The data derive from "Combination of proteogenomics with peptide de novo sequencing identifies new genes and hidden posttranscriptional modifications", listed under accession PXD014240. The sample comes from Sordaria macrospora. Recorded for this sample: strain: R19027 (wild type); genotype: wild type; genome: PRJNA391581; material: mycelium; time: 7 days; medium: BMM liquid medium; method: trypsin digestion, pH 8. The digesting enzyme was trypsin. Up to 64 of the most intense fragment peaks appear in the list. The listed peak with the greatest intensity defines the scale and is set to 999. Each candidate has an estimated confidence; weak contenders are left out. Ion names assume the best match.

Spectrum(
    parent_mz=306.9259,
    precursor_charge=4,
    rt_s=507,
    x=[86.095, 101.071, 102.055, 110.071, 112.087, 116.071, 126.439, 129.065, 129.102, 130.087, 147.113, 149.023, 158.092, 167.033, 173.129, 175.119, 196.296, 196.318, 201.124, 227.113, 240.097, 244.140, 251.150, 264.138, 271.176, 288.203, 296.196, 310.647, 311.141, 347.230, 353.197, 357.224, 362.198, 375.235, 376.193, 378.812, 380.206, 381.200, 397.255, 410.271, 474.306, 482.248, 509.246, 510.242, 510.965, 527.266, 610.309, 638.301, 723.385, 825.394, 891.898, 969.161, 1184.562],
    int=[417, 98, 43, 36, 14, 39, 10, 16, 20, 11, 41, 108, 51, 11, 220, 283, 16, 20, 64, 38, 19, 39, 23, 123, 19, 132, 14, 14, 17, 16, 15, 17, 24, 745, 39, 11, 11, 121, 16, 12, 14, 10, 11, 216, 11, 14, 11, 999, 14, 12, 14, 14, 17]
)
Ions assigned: 175.119 y1 +R, 288.203 y2 +I, 375.235 y3 +S, 474.306 y4 +V, 244.140 b2 +SR, 381.200 b3 +H, 510.242 b4 +E, 638.301 b5 +Q, 376.193 b6^2 +L, 158.092 y1-NH3, 271.176 y2-NH3, 357.224 y3-H2O, 227.113 b2-NH3, 310.647 b5-H2O^2, 311.141 b5-NH3^2, 482.248 a4, 610.309 a5, 173.129 int. SI-CO, 201.124 int. SI, 86.095 imm. L/I, 101.071 imm. Q, 102.055 imm. E, 110.071 imm. H, 112.087 imm. R-NH3
Putative peptide: SRHEQLVSIR (firm)
Mods: none
Matched intensity: 84%
Backbone bonds with an ion: 8 of 9
Protein: Uncharacterized protein (SMACR_05521, A0A8S8ZW50)
Protein positions: 266-275
Observed mass: 1223.674 Da
Residues the ladder does not order: S1-R2